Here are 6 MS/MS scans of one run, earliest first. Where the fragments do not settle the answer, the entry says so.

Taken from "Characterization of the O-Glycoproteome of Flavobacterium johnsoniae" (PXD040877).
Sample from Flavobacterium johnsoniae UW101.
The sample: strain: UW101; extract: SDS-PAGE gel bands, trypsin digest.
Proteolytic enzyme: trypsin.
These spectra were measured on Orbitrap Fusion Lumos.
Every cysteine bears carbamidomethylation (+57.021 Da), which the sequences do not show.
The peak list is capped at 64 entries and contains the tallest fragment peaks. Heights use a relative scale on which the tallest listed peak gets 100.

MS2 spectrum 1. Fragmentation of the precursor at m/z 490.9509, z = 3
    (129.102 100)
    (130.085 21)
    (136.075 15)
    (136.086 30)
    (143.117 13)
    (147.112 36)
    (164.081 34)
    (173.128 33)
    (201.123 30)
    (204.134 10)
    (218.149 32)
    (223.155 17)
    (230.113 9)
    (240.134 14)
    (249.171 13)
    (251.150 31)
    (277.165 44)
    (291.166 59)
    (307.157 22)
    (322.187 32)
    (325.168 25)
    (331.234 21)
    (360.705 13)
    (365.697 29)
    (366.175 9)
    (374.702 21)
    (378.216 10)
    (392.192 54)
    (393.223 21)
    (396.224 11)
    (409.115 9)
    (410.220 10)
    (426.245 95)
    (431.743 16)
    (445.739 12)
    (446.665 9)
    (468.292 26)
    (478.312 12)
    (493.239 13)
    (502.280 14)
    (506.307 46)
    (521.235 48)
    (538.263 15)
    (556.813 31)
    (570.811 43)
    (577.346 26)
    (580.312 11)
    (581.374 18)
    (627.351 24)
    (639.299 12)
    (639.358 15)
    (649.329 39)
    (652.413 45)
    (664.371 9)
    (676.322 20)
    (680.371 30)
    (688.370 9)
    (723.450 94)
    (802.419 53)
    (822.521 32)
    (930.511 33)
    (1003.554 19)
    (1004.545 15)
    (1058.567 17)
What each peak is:
mz,ion
129.102,y1-H2O
130.085,y1-NH3
136.086,a1
147.112,y1
164.081,b1
201.123,y2-NH3
218.149,y2
223.155,int LH-CO
249.171,a2
251.150,int LH
277.165,b2
322.187,int ALH
325.168,b5 2+
331.234,y3
365.697,b6-H2O 2+
374.702,b6 2+
392.192,b3
393.223,int AALH
410.220,b7 2+
445.739,b8 2+
468.292,y4
493.239,a4
502.280,b9 2+
521.235,b4
570.811,b10 2+
581.374,y5
627.351,b11 2+
649.329,b5
652.413,y6
723.450,y7
822.521,y8
1003.554,b9
Proposed peptide: [+26.0157]-HLDEKVAALHLAK
Assignment confidence: medium, 80%

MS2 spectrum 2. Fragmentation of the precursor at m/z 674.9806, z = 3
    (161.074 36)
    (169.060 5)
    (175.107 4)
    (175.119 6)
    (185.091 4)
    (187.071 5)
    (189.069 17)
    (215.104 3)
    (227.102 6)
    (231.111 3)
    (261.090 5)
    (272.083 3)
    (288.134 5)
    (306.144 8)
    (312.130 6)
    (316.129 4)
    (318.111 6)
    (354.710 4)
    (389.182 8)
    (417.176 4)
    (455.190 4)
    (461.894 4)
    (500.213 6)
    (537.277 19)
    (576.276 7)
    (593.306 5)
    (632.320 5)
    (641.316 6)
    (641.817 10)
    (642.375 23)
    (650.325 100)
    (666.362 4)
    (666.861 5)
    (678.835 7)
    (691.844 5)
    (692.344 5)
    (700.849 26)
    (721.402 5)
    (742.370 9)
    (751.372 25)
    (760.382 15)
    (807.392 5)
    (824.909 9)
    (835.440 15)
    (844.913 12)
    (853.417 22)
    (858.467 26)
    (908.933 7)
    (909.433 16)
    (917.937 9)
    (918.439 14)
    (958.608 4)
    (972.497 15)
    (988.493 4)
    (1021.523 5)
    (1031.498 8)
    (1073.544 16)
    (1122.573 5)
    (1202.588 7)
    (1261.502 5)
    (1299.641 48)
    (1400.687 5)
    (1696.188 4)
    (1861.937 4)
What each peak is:
mz,ion
161.074,a2
169.060,int EG-H2O
175.119,y1
187.071,int EG
189.069,b2
227.102,int PE
261.090,int ME
288.134,int GFT-H2O
306.144,int GFT
318.111,b3
537.277,y8 2+
576.276,y4-NH3
593.306,y4
641.316,y10-H2O 2+
641.817,y10-NH3 2+
650.325,y10 2+
691.844,y11-H2O 2+
692.344,y11-H2O 2+ M+1
700.849,y11 2+
721.402,y5
742.370,y12-H2O 2+
751.372,y12 2+
824.909,y13 2+
835.440,y6
853.417,y14 2+
908.933,y15-H2O 2+
917.937,y15 2+
918.439,y15 2+ M+1
972.497,y7
1073.544,y8
1202.588,y9
1299.641,y10
1400.687,y11
Proposed peptide: GMEGFTTPETHNKW[+31.9898]SLR
Assignment confidence: fairly high, 85%
Taxon: Flavobacterium johnsoniae | Order not fixed by the main ion series: G1-M2, W14-L16

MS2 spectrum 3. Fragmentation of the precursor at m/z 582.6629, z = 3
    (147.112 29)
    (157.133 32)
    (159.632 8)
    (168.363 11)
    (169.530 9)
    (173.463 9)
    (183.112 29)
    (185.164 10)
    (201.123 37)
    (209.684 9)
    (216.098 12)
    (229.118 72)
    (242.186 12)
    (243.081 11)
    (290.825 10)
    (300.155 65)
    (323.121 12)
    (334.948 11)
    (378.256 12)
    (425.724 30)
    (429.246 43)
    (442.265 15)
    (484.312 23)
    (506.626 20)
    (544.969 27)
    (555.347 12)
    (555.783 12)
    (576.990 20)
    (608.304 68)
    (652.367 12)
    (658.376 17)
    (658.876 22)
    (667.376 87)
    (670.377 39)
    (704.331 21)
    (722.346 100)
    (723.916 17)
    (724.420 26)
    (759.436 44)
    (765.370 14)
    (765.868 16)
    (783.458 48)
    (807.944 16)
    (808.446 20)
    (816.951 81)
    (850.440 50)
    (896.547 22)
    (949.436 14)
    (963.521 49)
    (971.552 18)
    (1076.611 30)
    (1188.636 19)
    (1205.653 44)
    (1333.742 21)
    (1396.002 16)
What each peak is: no assignments
Proposed peptide: none found

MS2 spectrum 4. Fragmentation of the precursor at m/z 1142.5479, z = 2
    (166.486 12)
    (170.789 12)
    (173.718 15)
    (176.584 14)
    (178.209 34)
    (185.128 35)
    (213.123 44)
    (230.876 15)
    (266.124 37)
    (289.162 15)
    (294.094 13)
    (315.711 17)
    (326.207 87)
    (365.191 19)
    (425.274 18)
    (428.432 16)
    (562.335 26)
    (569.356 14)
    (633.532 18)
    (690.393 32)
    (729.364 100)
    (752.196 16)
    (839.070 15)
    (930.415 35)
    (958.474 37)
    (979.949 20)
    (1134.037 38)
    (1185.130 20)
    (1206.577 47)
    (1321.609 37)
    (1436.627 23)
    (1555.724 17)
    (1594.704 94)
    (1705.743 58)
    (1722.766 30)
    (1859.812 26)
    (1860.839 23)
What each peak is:
mz,ion
185.128,a2
213.123,b2
266.124,int HQ
289.162,y3
326.207,b3
365.191,int VHQ
425.274,b4
562.335,b5
690.393,b6
729.364,y8
930.415,y18 2+
958.474,y10
979.949,y19 2+
1134.037,prec-NH3 2+
1206.577,y12
1321.609,y13
1436.627,y14
1555.724,b14
1594.704,y16
1705.743,y17-NH3
1722.766,y17
1859.812,y18
Proposed peptide: [+42.0106]-GLIVHQGTDDFTTQPTGNAGGR
Assignment confidence: fairly high, 85%
Taxon: Flavobacterium johnsoniae | Order not fixed by the main ion series: G1-L2, G7-T8, F11-T12, T13-Q14, P15-A19, G20-R22

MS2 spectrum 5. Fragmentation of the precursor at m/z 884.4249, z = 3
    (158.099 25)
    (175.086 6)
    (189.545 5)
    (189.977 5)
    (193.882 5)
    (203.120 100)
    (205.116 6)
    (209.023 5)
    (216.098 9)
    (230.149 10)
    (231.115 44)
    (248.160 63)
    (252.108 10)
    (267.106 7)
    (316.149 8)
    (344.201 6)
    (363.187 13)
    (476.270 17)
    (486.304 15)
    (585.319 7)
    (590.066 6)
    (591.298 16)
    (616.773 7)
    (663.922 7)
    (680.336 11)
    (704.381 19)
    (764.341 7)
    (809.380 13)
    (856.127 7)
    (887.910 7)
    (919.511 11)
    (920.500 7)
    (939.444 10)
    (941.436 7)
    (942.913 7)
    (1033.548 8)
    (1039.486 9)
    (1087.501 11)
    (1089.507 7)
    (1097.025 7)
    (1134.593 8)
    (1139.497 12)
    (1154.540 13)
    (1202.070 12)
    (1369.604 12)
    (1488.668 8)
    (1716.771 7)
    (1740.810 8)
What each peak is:
mz,ion
203.120,a2
216.098,int TN
230.149,y2-H2O
231.115,b2
248.160,y2
252.108,int NH
267.106,int HE
316.149,int IDS
344.201,b3
363.187,y3
476.270,y4
591.298,y5
704.381,y6
919.511,y8
939.444,y17 2+
1033.548,y9
1039.486,b9
1134.593,y10
1202.070,b22 2+
1369.604,b13
1740.810,y16
Proposed peptide: MVIDSLNHEGTGDFTNSKLDLDTK picked at isotope +1
Assignment confidence: high, 99%
Taxon: Flavobacterium johnsoniae | Order not fixed by the main ion series: M1-V2, D4-N7, G10-D13, S17-K18, T23-K24

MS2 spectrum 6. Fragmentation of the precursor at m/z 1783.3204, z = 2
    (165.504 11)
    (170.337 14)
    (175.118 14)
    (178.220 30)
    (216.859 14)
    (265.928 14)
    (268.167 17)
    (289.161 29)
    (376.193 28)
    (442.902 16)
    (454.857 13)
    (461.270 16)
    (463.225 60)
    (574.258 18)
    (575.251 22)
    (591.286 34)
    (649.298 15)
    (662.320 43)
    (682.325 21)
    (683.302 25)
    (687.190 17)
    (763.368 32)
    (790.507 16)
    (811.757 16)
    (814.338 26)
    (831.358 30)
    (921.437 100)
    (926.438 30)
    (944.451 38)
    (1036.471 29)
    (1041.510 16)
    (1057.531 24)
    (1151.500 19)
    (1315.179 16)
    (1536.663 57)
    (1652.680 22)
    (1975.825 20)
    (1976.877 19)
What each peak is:
mz,ion
175.118,y1
289.161,y3
376.193,y4
463.225,y5
574.258,y6-NH3
591.286,y6
662.320,y7
683.302,b7-NH3
763.368,y8
814.338,b8-NH3
831.358,b8
921.437,y10
926.438,b9-H2O
944.451,b9
1036.471,y11
1057.531,b10
1536.663,y16
Proposed peptide: AIGQSNEMLIVIDGM[+15.9949]PINN[+0.9840]GNNTNDGTTAQSSGGR picked at isotope +2
Assignment confidence: medium, 80%
Also possible: AIGQSNEMLIVIDGM[+15.9949]PINNGNNTN[+0.9840]DGTTAQSSGGR picked at isotope +2 (very low, 10%)
Taxon: Flavobacterium johnsoniae